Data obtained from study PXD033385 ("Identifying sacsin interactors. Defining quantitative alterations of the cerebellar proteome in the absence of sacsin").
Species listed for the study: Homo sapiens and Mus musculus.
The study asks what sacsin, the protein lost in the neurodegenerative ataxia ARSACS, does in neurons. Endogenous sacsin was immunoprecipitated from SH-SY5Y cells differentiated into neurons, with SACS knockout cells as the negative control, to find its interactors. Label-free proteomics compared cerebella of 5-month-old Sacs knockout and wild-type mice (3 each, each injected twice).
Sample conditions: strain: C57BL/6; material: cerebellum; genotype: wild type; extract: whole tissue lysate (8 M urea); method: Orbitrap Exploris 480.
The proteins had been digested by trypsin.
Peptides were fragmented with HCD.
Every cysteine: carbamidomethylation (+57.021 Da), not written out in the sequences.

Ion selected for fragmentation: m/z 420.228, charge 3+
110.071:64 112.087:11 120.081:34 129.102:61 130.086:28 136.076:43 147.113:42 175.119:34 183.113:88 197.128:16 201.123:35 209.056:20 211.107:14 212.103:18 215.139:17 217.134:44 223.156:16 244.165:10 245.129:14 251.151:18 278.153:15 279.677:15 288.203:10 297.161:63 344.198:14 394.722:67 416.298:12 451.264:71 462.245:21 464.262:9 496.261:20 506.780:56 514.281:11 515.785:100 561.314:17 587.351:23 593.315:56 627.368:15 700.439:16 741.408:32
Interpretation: EVELTEINRR, secure
PTMs: none | Chemical formula: C52H91N17O19 | Explained intensity: 33% | Cleavages seen: 6 of 9 | Taxon: Mus musculus | Measured neutral mass: 1257.662 Da
Annotation: imm R-NH3 = 112.09, y(1) = 175.12, a(2) = 201.12, b(2)-H2O = 211.11, y(4)++ = 279.68, y(5)++ = 344.20, y(6)++ = 394.72, y(7)++ = 451.26, y(8)-H2O++ = 506.78, y(8)++ = 515.79